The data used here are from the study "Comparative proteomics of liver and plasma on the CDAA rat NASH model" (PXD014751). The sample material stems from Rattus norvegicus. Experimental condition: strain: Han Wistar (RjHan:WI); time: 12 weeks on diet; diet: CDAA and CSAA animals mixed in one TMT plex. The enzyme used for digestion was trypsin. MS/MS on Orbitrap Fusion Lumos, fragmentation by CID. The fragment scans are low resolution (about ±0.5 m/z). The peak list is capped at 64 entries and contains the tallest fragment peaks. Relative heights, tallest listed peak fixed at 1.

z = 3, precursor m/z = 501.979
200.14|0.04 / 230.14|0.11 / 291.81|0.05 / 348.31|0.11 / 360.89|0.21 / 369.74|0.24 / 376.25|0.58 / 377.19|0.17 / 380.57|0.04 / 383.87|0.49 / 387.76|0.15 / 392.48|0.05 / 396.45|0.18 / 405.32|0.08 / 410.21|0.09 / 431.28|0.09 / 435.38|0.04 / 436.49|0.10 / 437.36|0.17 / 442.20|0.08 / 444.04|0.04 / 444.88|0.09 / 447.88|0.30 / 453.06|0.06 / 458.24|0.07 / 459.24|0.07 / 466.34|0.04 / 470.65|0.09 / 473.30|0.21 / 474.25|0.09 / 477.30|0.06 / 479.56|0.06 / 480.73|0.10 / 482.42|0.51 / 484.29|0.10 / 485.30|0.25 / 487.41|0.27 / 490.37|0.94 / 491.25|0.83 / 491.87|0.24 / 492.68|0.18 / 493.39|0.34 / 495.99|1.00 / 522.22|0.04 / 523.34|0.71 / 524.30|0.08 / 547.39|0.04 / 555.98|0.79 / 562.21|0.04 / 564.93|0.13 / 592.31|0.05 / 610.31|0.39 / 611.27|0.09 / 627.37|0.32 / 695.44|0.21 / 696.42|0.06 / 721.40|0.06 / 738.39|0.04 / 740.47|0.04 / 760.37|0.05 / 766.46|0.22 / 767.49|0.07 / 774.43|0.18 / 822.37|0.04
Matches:
1. [TMT6plex]-GVVPLAQSFK[TMT6plex] | 0.99
Elemental formula: C65[13C]8H120N14[15N]2O17
Share of listed intensity explained: 52%
Stretches of unproven order: G1-V3, P4-L5
Fragment annotation:
mz,ion
348.31,b5^2
369.74,y4^2
376.25,y1
377.19,y1 M+1
383.87,b6^2
405.32,y5^2
447.88,b7^2
482.42,b8-H2O^2
485.30,b3
495.99,prec-H2O^3
523.34,y2
524.30,y2 M+1
555.98,b9-H2O^2
564.93,b9^2
592.31,y3-H2O
610.31,y3
611.27,y3 M+1
695.44,b5
696.42,b5 M+1
721.40,y4-NH3
738.39,y4
766.46,b6
767.49,b6 M+1